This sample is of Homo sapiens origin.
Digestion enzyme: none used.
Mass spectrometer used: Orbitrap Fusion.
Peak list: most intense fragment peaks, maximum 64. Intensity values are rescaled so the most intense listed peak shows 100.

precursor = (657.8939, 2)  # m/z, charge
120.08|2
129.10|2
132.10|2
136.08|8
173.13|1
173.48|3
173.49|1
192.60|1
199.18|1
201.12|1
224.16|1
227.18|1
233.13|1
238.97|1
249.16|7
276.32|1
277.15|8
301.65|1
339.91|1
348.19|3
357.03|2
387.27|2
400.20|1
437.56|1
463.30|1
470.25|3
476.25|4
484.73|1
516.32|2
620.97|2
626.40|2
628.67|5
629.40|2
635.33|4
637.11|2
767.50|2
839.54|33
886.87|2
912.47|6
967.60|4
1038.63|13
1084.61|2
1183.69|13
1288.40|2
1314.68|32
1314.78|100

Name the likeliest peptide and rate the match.
YLAQPLLREVL [secure, 99%]

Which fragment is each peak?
[(132.10, "y1"), (516.32, "y4"), (629.40, "y5"), (839.54, "y7"), (967.60, "y8"), (1038.63, "y9"), (277.15, "b2"), (348.19, "b3"), (476.25, "b4"), (1084.61, "b9"), (1183.69, "b10"), (249.16, "a2"), (1314.78, "p"), (136.08, "Y immonium")]

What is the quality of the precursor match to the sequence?
A theoretical m/z of 657.8926 puts the error at +1.9 ppm.

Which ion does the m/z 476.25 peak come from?
Ion: b4. m/z: 476.25. Corresponds to the first 4 residues (YLAQ), charge 1+.

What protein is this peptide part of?
Proteasome subunit beta type-4 (PSMB4, P28070), residues 189 to 199.

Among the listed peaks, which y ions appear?
y1, y4, y5, y7, y8 and y9.